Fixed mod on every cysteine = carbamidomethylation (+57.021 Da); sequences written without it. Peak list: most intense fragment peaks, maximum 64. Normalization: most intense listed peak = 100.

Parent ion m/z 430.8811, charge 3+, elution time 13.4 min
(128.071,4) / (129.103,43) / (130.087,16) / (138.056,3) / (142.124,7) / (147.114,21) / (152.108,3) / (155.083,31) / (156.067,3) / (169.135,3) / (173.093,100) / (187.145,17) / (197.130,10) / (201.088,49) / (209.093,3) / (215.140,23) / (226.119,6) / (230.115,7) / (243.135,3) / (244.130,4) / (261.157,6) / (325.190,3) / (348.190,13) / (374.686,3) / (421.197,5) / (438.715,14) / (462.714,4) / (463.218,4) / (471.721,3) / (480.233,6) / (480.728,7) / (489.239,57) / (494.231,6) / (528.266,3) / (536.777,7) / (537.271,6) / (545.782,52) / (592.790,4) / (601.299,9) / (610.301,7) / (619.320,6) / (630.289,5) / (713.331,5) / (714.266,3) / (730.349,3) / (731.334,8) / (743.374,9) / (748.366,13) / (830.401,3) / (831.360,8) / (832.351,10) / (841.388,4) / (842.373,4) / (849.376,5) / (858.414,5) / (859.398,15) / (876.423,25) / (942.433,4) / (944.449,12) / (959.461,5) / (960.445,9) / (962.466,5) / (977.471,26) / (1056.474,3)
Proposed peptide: AELTQERDSNK [very strong, 99%]
Mods: none
Formula: C51H87N17O22
Calculated mass: 1289.6212 Da
Precursor error: +0.2 ppm
Share of listed intensity explained: 77%
Cleavages seen: 10 of 10
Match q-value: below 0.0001
Taxon: Trichoplusia ni
Precursor neutral mass: 1289.621 Da
Stretches of unproven order: none
Identified fragments:
173.093: a(2)
489.239: y(8)^2
545.782: y(9)^2
201.088: b(2)
129.103: y(1)-18
977.471: y(8)
876.423: y(7)
215.140: internal LT
147.114: y(1)
187.145: internal LT-28
130.087: y(1)-17
859.398: y(7)-17
438.715: y(7)^2
348.190: y(3)
748.366: y(6)
197.130: internal LT-18
960.445: y(8)-17
731.334: y(6)-17
610.301: y(10)^2
536.777: y(9)-18^2
230.115: internal TQ
480.728: y(8)-17^2
619.320: y(5)
261.157: y(2)
537.271: y(9)-17^2
480.233: y(8)-18^2
858.414: y(7)-18
959.461: y(8)-18
463.218: y(4)
244.130: y(2)-17
243.135: internal EL
730.349: y(6)-18
374.686: y(6)^2

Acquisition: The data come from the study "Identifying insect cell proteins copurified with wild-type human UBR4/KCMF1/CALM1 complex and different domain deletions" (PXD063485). Sample species: Trichoplusia ni. Sample details: strain: High Five cells; material: purified recombinant human UBR4/KCMF1/CALM1 complex with copurified insect proteins; extract: HisTrap affinity and size-exclusion purification. The proteins underwent trypsin digestion. Mass spectrometer Orbitrap Exploris 480, fragmentation HCD.